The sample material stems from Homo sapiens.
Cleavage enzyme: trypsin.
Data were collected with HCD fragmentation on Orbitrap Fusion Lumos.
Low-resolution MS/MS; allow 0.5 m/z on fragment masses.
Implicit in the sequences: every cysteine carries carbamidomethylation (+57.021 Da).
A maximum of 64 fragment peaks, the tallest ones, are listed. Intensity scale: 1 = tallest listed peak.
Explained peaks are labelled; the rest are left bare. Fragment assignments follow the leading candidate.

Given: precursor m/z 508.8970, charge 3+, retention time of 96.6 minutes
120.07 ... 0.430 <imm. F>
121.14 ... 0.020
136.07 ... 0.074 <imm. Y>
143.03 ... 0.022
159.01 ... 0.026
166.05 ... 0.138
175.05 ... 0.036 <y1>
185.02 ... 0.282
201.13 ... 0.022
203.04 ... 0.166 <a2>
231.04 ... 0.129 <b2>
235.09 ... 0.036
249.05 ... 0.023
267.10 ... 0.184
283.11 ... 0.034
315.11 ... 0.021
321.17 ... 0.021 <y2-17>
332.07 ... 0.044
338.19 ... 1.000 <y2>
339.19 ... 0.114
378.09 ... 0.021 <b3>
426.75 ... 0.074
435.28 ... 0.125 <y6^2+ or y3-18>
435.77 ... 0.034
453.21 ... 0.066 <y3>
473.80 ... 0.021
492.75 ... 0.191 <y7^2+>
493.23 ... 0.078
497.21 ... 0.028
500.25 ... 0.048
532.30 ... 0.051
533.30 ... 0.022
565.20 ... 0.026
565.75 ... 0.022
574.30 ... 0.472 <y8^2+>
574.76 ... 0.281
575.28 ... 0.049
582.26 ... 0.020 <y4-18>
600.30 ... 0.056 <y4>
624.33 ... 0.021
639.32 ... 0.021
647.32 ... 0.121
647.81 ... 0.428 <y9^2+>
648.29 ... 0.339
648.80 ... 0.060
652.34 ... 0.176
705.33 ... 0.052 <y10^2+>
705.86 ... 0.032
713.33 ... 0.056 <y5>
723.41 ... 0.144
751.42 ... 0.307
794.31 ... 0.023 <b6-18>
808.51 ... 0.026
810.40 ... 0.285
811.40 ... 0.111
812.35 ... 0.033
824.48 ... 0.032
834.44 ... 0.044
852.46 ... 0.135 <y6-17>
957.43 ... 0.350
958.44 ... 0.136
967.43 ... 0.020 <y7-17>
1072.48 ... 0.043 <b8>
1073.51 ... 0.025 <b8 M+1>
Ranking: {"DDFYDRLFDYR": 0.99}
Error: +0.7 ppm; Bonds covered: 9 of 10; Protein match: RNA-binding protein Raly (RALY, Q9UKM9); Location: 121-131; Organism: Homo sapiens; Precursor neutral mass: 1523.669 Da; Order not fixed by the main ion series: D5-R6